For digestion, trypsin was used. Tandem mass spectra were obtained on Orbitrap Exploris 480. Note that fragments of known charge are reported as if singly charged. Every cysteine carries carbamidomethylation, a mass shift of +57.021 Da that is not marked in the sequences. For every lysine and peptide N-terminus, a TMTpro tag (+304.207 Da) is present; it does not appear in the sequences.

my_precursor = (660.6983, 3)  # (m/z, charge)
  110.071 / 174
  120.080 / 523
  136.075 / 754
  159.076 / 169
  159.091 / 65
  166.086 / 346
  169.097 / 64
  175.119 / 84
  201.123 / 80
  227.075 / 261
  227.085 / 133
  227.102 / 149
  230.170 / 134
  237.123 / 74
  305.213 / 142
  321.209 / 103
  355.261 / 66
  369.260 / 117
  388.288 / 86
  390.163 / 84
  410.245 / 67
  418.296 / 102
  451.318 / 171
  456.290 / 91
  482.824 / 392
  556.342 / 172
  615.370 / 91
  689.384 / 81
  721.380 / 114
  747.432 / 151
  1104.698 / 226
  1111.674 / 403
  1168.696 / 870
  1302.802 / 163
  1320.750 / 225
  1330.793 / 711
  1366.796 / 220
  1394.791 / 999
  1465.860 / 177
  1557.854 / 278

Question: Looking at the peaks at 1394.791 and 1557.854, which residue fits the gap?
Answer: The difference is 163.063, which corresponds to tyrosine (Y), residue mass 163.063.

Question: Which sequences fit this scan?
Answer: KLNM[+15.9949]GPEYVSAF [almost certain]

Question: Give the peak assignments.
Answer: 120.080 imm F | 136.075 imm Y | 159.076 SA internal | 166.086 y1 | 227.102 PE internal | 237.123 y2 | 305.213 whole tag | 369.260 b1++ | 390.163 PEY internal | 482.824 b3++ | 556.342 b4++ | 689.384 b7-NH3++ | 1104.698 b5-CH4SO | 1111.674 b4 | 1168.696 b5 | 1330.793 b7-CH4SO | 1366.796 a7 | 1394.791 b7 | 1557.854 b8

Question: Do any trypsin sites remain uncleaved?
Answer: 1 left uncut: after K1.

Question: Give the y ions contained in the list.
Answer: y1 and y2.

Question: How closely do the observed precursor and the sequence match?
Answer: The calculated m/z is 660.6967, so the error is +2.4 ppm.

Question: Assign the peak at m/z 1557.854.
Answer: The m/z 1557.854 peak is b8, meaning the first 8 residues (KLNMGPEY), charge 1+.